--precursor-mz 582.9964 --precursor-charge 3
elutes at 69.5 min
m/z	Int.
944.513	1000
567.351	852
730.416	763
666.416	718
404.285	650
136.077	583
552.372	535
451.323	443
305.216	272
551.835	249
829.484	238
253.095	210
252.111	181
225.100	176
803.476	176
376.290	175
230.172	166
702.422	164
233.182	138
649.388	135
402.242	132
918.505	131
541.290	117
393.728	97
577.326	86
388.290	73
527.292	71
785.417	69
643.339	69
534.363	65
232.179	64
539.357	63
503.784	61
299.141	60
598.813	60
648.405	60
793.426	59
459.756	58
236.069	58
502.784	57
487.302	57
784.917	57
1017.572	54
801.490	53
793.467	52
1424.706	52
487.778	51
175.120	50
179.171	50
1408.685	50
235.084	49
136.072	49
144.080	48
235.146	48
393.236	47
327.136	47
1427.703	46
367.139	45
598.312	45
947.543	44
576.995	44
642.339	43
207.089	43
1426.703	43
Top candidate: [+304.2071]-VYYVDHNTK[+304.2071] (0.99)
Modifications: a TMTpro tag on the N-terminus and a TMTpro tag on K9; Molecular formula: C68[13C]14H125N15[15N]4O22; Theoretical neutral mass: 1745.9598 Da; Error: +4.3 ppm; Share of listed intensity explained: 81%; Bonds covered: 8 of 8; From protein: NEDD4-like E3 ubiquitin-protein ligase WWP2 (Wwp2, Q9DBH0); Organism: Mus musculus
Fragment annotation: immonium Y = 136.077 | internal-DH-CO = 225.100 | internal-HN = 252.111 | internal-DH = 253.095 | internal-YY-CO = 299.141 | whole tag = 305.216 | internal-YY = 327.136 | internal-DHN = 367.139 | a1 = 376.290 | y4-H2O++ = 393.236 | y4-NH3++ = 393.728 | y4++ = 402.242 | b1 = 404.285 | y1 = 451.323 | y5++ = 459.756 | y2-H2O = 534.363 | a2 = 539.357 | b6++ = 541.290 | y2 = 552.372 | b2 = 567.351 | p-H2O+++ = 576.995 | p-NH3+++ = 577.326 | b7++ = 598.312 | b7++ M+1 = 598.813 | y3-H2O = 648.405 | y3-NH3 = 649.388 | y3 = 666.416 | a3 = 702.422 | b3 = 730.416 | a4 = 801.490 | y4 = 803.476 | b4 = 829.484 | y5 = 918.505 | b5 = 944.513 | y6 = 1017.572

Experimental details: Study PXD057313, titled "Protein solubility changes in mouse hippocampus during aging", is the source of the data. The sample originates from Mus musculus. Digestion was done with trypsin. Acquisition details: instrument Orbitrap Exploris 480, fragmentation HCD.